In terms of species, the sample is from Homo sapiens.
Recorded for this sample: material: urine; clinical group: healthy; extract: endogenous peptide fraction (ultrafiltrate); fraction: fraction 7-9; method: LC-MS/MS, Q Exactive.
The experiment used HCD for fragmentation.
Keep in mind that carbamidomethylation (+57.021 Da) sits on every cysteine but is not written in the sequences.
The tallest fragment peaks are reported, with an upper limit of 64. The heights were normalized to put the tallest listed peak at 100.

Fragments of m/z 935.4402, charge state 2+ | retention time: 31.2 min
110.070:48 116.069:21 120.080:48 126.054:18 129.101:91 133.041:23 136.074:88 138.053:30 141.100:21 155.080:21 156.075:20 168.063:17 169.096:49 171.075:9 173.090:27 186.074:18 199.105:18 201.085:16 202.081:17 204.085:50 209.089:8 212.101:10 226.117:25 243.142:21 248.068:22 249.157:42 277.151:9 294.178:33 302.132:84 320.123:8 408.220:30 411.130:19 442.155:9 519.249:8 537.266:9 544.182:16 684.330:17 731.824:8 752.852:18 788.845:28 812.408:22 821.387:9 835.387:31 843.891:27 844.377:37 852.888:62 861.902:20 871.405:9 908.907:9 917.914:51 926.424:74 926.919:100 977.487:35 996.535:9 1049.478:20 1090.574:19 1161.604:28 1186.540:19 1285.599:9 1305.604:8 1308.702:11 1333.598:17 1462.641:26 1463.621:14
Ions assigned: 294.178 is y2+; 408.220 is y3+; 537.266 is y4+; 684.330 is y5+; 821.387 is y6+; 977.487 is y7+; 1090.574 is y8+; 1161.604 is y9+; 835.387 is y13++; 201.085 is b2+; 1049.478 is b9+; 1186.540 is b10+; 1333.598 is b11+; 1462.641 is b12+; 731.824 is b12++; 788.845 is b13++; 852.888 is b14++; 277.151 is y2-NH3+; 519.249 is y4-H2O+; 861.902 is y14-H2O++; 544.182 is b5-H2O+; 843.891 is b14-H2O++; 844.377 is b14-NH3++; 173.090 is a2+; 1305.604 is a11+; 926.424 is p-H2O++; 926.919 is p-NH3++; 202.081 is int. SN; 243.142 is int. NK; 110.070 is imm H; 120.080 is imm F; 133.041 is imm C(cam)
ID: EASNCFAIRHFENKF
How sure: very high, 99%
Modifications: only the fixed ones; Molecular formula: C83H120N24O24S; Calculated monoisotopic mass: 1868.8628 Da; Mass error: +1.6 ppm; Bond coverage: 10 of 14; From protein: Integral membrane protein 2B (ITM2B, Q9Y287); Position in protein: 244-258; Protein's organism: Homo sapiens; Measured neutral mass: 1868.866 Da; Residues whose order the peaks leave open: E1-A2, S3-F6